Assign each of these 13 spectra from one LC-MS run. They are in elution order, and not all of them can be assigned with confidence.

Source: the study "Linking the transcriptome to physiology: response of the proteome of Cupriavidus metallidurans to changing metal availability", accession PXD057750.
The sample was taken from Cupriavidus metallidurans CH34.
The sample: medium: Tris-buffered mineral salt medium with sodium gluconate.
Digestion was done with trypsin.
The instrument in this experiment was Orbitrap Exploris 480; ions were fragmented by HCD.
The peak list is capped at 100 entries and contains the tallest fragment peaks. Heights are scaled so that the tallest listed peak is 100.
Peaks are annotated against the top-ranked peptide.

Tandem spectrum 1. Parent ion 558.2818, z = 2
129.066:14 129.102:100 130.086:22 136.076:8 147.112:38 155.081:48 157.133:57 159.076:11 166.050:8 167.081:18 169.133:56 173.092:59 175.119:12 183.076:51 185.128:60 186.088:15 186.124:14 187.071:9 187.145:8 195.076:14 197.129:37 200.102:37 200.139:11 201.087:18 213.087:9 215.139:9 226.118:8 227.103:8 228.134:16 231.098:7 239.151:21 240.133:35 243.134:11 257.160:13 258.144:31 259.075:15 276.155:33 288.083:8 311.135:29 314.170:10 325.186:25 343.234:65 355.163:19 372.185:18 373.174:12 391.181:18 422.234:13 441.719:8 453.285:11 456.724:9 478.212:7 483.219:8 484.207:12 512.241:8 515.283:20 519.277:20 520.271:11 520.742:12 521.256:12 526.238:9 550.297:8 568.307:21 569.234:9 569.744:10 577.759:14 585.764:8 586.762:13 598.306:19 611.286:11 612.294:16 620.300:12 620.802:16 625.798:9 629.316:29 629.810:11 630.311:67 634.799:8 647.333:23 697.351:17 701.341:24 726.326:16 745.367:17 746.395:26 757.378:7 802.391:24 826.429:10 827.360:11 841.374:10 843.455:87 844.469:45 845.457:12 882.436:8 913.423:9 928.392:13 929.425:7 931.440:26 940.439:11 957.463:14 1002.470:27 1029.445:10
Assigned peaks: 129.102 y_1-H2O; 130.086 y_1-NH3; 147.112 y_1; 157.133 a_2; 185.128 b_2; 258.144 y_5(2+); 288.083 int. N(+0.98)GD; 314.170 b_3; 343.234 y_3; 515.283 y_5; 612.294 y_6-H2O; 630.311 y_6; 701.341 y_7; 802.391 y_8; 913.423 y_9-H2O; 931.440 y_9; 1002.470 y_10
Interpretation: IAETAN(+0.98)GDPVK [confident, 98%]
Cleavages seen: 8 of 10; Residues the ladder does not order: G7-D8, P9-V10

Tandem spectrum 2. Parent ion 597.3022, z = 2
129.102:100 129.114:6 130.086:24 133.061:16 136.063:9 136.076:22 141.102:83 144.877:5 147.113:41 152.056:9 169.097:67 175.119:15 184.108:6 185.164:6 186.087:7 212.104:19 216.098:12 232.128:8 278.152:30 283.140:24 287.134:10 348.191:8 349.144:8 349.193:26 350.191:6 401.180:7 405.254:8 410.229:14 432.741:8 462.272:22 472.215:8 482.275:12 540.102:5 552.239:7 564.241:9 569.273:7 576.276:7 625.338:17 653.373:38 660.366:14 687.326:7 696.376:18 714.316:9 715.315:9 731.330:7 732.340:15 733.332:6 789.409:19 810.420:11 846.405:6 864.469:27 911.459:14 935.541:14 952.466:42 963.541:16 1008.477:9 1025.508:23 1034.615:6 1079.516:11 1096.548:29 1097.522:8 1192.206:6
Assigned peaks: 129.102 y_1-H2O; 130.086 y_1-NH3; 136.076 Imm-Y; 141.102 a_2; 147.113 y_1; 169.097 b_2; 186.087 int. AN; 216.098 int. NT; 278.152 y_2; 283.140 b_3; 287.134 int. ANT; 348.191 int. AYI; 349.193 y_3; 401.180 int. ANTN; 462.272 y_4; 552.239 b_6-NH3; 569.273 b_6; 625.338 y_5; 696.376 y_6; 714.316 b_7-H2O; 715.315 b_7-NH3; 732.340 b_7; 810.420 y_7; 911.459 y_8; 1008.477 y_9-NH3; 1025.508 y_9; 1079.516 y_10-NH3; 1096.548 y_10
Interpretation: PANTNAYIAMK [confident, 99%]
Cleavages seen: 10 of 10; Residues the ladder does not order: none

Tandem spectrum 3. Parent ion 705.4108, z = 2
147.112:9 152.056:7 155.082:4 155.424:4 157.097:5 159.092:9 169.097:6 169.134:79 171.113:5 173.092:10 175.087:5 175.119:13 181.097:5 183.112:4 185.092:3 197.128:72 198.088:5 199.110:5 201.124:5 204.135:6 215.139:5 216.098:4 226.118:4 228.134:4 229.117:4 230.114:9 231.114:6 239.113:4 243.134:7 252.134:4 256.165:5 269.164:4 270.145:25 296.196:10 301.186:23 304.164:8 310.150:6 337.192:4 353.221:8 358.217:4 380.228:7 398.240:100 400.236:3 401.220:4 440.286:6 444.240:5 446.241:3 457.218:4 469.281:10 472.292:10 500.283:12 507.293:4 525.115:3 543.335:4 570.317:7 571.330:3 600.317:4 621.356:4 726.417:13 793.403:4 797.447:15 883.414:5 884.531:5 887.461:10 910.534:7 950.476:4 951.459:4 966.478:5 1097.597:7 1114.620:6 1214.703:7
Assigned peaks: 147.112 y_1; 155.082 int. PG; 157.097 int. VG; 169.097 int. AP; 169.134 a_2; 173.092 int. TA; 183.112 int. VT-H2O; 197.128 b_2; 201.124 int. VT; 204.135 y_2; 228.134 int. AGV; 252.134 int. PPG; 256.165 int. VVG; 270.145 int. TAP; 296.196 b_3; 301.186 y_3; 304.164 int. VGF; 353.221 b_4; 380.228 y_4-H2O; 398.240 y_4; 469.281 y_5; 472.292 a_5; 500.283 b_5; 570.317 y_6; 726.417 y_8; 797.447 y_9; 910.534 y_10; 1097.597 y_12-NH3; 1114.620 y_12
Interpretation: PVVGFIAGVTAPPGK [confident, 99%]
Cleavages seen: 12 of 14; Residues the ladder does not order: P1-V2, G8-V9

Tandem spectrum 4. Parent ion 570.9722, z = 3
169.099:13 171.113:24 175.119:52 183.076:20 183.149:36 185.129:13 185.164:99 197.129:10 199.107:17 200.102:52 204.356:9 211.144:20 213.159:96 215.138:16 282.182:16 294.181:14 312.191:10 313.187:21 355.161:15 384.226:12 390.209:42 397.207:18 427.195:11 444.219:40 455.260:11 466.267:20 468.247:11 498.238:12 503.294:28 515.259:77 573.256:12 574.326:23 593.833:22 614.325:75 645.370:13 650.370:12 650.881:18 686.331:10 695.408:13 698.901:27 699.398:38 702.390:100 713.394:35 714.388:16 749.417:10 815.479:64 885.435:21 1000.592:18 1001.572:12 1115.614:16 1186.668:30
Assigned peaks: 175.119 y_1; 183.076 b_2-NH3; 200.102 b_2; 313.187 b_3; 384.226 b_4; 427.195 y_4-NH3; 444.219 y_4; 455.260 b_5; 515.259 y_5; 614.325 y_6; 713.394 y_7; 885.435 b_9
Interpretation: AQIAASDLDLVVAGT(-18.01)ER [likely, 65%]; AQIAASDLDLVVAGTE(-18.01)R [unlikely, 25%]

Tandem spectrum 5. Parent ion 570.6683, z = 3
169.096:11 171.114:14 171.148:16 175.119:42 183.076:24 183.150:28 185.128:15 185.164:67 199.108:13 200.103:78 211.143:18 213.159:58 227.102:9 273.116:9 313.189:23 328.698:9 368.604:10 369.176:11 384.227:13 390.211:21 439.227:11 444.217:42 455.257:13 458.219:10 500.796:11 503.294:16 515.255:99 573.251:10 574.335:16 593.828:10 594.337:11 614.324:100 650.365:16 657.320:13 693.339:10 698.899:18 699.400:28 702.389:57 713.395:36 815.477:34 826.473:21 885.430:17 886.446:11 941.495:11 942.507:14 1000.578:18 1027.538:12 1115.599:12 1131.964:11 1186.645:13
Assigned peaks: 175.119 y_1; 185.164 a_2; 200.103 int. GAA; 213.159 b_2; 313.189 int. LGAA; 390.211 y_4; 500.796 y_10(2+); 503.294 y_5; 574.335 y_6; 593.828 y_12(2+); 650.365 y_13(2+); 698.899 y_14(2+); 699.400 y_14(2+)+i; 702.389 y_8; 815.477 y_9; 1000.578 y_10; 1115.599 y_11; 1186.645 y_12
Interpretation: VLTPLADK(+57.02)LGAALGASR [probable, 90%]
Cleavages seen: 12 of 16; Residues the ladder does not order: V1-L2, G10-A11, G14-S16

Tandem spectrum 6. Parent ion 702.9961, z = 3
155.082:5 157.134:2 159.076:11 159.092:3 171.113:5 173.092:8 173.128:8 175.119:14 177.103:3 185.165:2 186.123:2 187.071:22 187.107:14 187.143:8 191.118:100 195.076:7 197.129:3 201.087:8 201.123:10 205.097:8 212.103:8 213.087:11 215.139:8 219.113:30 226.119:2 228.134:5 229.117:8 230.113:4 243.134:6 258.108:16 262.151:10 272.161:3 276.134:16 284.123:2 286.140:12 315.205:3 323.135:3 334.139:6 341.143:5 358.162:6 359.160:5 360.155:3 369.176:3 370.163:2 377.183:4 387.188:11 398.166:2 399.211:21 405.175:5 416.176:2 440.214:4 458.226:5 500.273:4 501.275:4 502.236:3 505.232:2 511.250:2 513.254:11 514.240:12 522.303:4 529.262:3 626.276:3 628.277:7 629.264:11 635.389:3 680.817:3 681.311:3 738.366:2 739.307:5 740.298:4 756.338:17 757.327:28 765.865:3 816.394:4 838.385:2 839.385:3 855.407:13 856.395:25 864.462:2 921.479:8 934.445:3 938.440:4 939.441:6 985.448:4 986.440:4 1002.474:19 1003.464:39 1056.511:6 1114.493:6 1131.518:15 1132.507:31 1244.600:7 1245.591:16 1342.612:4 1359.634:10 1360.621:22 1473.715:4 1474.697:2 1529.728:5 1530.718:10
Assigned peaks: 155.082 int. AT-H2O; 159.076 int. TG; 171.113 int. GL; 173.092 int. AT; 175.119 y_1; 177.103 int. FG-CO; 187.071 int. GE; 191.118 a_2; 201.087 int. EA; 201.123 int. LD-CO; 205.097 int. FG; 212.103 int. ATG-H2O; 215.139 int. LE-CO; 219.113 b_2; 228.134 int. VQ; 229.117 int. LD; 230.113 int. ATG; 243.134 int. LE; 258.108 int. GEA; 262.151 y_2; 272.161 int. TGL; 276.134 b_3; 286.140 int. GLD; 334.139 int. FGE; 358.162 int. DLE; 359.160 int. GEAT; 370.163 y_6-H2O(2+); 377.183 a_4; 387.188 int. TGLD; 399.211 y_3; 405.175 b_4; 502.236 y_8(2+); 505.232 int. DLEF; 514.240 y_4; 629.264 y_5; 680.817 y_11(2+); 739.307 y_6-H2O; 740.298 y_6-NH3; 757.327 y_6; 765.865 y_13(2+); 816.394 y_14(2+); 838.385 y_7-H2O; 839.385 y_7-H2O+i; 856.395 y_7; 985.448 y_8-H2O; 986.440 y_8-NH3; 1003.464 y_8; 1114.493 y_9-H2O; 1132.507 y_9; 1245.591 y_10; 1342.612 y_11-H2O; 1360.621 y_11; 1473.715 y_12; 1530.718 y_13
Interpretation: AFGEATGLDLEFVQDN(+0.98)HSR [probable, 95%]
Cleavages seen: 17 of 18; Residues the ladder does not order: A1-F2

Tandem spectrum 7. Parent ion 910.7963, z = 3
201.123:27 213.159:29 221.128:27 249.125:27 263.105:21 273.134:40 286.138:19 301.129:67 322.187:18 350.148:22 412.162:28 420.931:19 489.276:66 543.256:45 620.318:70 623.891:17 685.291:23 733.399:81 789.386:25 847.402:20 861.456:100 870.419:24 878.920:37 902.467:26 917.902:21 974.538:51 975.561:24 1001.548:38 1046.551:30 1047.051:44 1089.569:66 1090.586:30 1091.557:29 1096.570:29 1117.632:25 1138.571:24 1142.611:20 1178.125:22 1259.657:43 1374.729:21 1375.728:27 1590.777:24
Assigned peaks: 286.138 int. N(+0.98)GL; 489.276 y_4; 620.318 y_5; 733.399 y_6; 861.456 y_7; 878.920 b_15(2+); 974.538 y_8; 1089.569 y_9; 1259.657 y_11; 1590.777 y_14
Interpretation: KVETYLKDYDTN(+0.98)GLDIQIMSQVR [probable, 85%]; another sequence or form [unlikely, 15%]
Cleavages seen: 8 of 22; Residues the ladder does not order: K1-Y9, D10-N12, G13-L14, S20-R23

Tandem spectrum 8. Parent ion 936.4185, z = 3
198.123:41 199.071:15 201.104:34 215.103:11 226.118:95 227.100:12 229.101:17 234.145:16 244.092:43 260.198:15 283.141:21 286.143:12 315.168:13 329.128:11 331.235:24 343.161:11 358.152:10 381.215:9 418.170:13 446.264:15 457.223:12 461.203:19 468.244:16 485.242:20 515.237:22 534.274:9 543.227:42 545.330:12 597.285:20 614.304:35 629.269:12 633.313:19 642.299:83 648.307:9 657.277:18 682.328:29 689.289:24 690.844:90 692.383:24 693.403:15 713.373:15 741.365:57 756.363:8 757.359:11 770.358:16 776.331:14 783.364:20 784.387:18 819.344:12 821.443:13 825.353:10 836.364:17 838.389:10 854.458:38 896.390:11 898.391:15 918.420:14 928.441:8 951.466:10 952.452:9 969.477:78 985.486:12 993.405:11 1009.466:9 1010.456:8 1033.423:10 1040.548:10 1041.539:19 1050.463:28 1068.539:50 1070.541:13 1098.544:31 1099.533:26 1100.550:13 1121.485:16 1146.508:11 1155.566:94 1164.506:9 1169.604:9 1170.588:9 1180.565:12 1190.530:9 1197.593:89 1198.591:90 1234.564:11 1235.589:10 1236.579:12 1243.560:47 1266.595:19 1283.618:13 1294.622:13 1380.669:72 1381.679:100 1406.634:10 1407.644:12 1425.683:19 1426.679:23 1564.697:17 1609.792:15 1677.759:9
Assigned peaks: 234.145 y_2; 381.215 y_3; 468.244 y_4; 597.285 y_5; 657.277 b_13-NH3(2+); 783.364 y_6; 898.391 y_7; 993.405 b_10; 1146.508 y_9; 1243.560 b_12; 1406.634 y_11; 1407.644 y_11+i; 1564.697 b_15; 1677.759 y_14
Interpretation: MN(+0.98)GAVGNYNAHLSAYPTFDWESFSK [likely, 80%]; another sequence or form [unlikely, 20%]

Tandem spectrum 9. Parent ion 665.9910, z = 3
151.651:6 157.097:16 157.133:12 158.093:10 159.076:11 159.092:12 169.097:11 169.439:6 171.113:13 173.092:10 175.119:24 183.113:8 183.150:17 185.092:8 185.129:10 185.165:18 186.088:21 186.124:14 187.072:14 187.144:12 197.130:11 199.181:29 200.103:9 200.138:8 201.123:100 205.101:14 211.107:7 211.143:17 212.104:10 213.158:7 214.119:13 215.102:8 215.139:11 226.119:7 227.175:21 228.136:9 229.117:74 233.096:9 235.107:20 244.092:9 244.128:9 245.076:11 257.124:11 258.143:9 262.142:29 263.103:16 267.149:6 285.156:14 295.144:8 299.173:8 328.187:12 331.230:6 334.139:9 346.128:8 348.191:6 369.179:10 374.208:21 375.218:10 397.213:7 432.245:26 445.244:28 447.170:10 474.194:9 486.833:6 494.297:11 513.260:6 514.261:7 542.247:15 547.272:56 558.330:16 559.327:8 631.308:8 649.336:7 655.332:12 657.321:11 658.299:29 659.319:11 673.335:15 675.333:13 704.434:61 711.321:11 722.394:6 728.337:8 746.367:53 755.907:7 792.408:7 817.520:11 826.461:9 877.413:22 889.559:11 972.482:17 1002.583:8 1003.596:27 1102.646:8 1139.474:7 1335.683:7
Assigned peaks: 199.181 a_2; 227.175 b_2; 244.128 y_2-H2O; 262.142 y_2; 334.139 int. ADF; 375.218 y_3; 432.245 y_4; 447.170 int. TTDE; 547.272 y_5; 655.332 b_6-H2O; 657.321 y_6-H2O; 658.299 y_6-NH3; 673.335 b_6; 675.333 y_6; 746.367 y_7; 877.413 y_8; 972.482 b_9
Interpretation: LLTTDEIADFMAQN(+0.98)GIDK [confident, 99%]
Cleavages seen: 10 of 17; Residues the ladder does not order: T3-E6, I7-D9, D17-K18

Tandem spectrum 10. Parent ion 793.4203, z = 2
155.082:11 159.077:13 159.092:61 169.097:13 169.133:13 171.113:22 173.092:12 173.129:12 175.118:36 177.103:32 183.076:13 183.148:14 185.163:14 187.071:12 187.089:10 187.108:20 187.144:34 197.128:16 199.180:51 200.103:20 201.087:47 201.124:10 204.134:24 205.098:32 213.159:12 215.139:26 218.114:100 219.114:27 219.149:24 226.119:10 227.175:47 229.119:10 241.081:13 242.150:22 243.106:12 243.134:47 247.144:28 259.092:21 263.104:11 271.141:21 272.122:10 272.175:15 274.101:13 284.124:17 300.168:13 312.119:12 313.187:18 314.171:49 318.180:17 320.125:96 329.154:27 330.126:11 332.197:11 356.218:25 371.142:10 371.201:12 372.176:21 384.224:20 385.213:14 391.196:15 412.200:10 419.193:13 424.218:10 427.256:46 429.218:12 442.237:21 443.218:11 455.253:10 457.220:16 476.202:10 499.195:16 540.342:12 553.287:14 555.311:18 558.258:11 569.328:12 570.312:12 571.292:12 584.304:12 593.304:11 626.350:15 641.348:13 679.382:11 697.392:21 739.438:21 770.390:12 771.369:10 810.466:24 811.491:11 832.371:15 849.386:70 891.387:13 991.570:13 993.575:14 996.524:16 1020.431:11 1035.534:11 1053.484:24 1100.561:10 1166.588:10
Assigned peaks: 159.092 Imm-W; 199.180 a_2; 200.103 y_2-H2O; 201.087 y_2-NH3; 218.114 y_2; 227.175 b_2; 271.141 int. QAA; 313.187 int. AIQ; 314.171 int. LEA; 330.126 y_3-NH3; 356.218 b_3; 372.176 int. IEE; 384.224 int. AIQA; 427.256 b_4; 457.220 int. QAAW; 476.202 y_4; 540.342 b_5; 558.258 int. WIEE; 739.438 b_7; 810.466 b_8
Interpretation: ILEAIQAAWIEEAQ selected as M+1 [confident, 99%]
Cleavages seen: 8 of 13; Residues the ladder does not order: Q6-A7, W9-I10, A13-Q14

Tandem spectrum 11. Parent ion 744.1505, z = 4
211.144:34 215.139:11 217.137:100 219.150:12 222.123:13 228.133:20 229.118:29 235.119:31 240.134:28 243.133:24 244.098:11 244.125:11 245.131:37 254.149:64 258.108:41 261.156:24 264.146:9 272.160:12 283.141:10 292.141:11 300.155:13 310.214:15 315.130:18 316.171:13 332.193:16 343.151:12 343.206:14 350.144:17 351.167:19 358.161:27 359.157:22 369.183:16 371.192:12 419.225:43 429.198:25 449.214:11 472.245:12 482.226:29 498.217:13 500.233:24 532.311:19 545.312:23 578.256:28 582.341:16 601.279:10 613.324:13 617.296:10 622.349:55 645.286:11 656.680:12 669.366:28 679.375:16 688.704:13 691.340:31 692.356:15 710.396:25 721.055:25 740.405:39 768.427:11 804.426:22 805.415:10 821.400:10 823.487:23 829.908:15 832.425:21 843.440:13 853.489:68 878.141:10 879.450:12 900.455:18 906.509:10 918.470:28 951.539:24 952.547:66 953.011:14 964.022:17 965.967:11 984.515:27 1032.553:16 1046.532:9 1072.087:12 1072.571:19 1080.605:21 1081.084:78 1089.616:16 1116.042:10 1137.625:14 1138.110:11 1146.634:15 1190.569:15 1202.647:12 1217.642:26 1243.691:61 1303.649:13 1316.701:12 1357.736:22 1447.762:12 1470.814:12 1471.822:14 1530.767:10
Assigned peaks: 254.149 b_3-H2O; 258.108 int. AAD; 261.156 y_3; 272.160 b_3; 292.141 int. PGH; 300.155 int. ADI; 332.193 y_4; 350.144 int. PHD; 358.161 int. DIE; 359.157 int. TAAD; 371.192 int. AADI; 419.225 y_5; 429.198 int. ADIE; 449.214 int. PHDV; 532.311 y_6; 545.312 y_11(2+); 578.256 int. PHDVE; 622.349 y_13(2+); 669.366 y_7; 679.375 y_14(2+); 688.704 y_20(3+); 691.340 int. PHDVEI; 721.055 y_21(3+); 740.405 y_8; 853.489 y_9; 906.509 y_18(2+); 964.022 y_19(2+); 1032.553 y_20(2+); 1081.084 y_21(2+); 1089.616 y_11; 1137.625 y_22(2+); 1146.634 y_12; 1243.691 y_13; 1357.736 y_14; 1470.814 y_15; 1471.822 y_15+i
Interpretation: VTAADIELPHDVEIINPGHVIAHLSAGGK [confident, 99%]
Cleavages seen: 18 of 28; Residues the ladder does not order: V1-A3, A4-E7, V12-I14, H19-V20, G27-K29

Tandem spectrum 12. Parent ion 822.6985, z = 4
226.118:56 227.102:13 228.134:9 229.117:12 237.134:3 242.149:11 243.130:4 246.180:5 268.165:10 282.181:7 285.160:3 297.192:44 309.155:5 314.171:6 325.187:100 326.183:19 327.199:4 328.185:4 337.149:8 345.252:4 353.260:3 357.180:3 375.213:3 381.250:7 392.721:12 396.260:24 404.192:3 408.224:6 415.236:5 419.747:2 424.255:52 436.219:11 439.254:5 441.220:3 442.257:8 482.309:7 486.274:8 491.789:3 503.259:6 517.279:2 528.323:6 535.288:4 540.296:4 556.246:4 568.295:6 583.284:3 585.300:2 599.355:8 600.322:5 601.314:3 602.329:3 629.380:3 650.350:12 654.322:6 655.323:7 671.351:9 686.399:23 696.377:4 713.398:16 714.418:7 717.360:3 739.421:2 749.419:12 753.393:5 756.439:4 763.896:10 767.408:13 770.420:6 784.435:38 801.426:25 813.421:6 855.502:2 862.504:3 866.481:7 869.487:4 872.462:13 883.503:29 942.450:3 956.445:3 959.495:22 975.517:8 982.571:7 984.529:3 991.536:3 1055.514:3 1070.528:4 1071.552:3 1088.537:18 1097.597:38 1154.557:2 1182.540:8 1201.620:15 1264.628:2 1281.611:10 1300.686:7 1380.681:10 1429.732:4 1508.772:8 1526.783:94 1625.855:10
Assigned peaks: 226.118 int. QP; 227.102 int. PE; 228.134 int. GAV; 229.117 int. DL; 237.134 int. HV; 242.149 int. LQ; 246.180 y_2; 268.165 int. PAV; 282.181 b_3; 314.171 int. VVD; 325.187 int. PGAV; 328.185 int. VDL; 345.252 y_3; 381.250 b_4; 404.192 int. FANA; 415.236 int. PAVF; 424.255 int. PGAVV; 439.254 int. PEVL; 482.309 y_4; 486.274 int. PAVFA; 528.323 b_5; 568.295 int. PEVLE; 599.355 b_6; 601.314 y_11(2+); 629.380 y_5; 686.399 y_6; 696.377 b_7-NH3; 713.398 b_7; 756.439 a_8; 763.896 y_14(2+); 767.408 b_8-NH3; 784.435 b_8; 801.426 y_7; 866.481 b_9-NH3; 872.462 y_8; 883.503 b_9; 959.495 y_9; 975.517 y_19(2+); 982.571 b_10; 1070.528 y_10-H2O; 1088.537 y_10; 1097.597 b_11; 1201.620 y_11; 1300.686 y_12; 1429.732 y_13; 1508.772 y_14-H2O; 1526.783 y_14; 1625.855 y_15
Interpretation: LPAVFANAVVDLQPGAVVPEVLESAN(+0.98)GFHVVK [confident, 99%]
Cleavages seen: 24 of 31; Residues the ladder does not order: L1-A3, L12-Q13, P14-V17, V31-K32

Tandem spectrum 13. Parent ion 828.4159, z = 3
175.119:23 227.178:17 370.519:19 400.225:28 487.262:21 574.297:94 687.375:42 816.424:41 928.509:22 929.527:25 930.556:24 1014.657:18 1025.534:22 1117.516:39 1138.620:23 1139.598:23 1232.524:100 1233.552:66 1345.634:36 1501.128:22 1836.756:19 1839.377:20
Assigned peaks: 175.119 y_1; 227.178 int. LI; 400.225 y_4; 487.262 y_5; 574.297 y_6; 687.375 y_7; 816.424 y_8; 1025.534 b_9; 1117.516 y_11; 1138.620 b_10; 1232.524 y_12; 1345.634 y_13
Interpretation: FKDYGTLTVLIN(+0.98)GDEEISSPGAR [probable, 90%]
Cleavages seen: 10 of 22; Residues the ladder does not order: F1-V9, G13-E15, P20-A22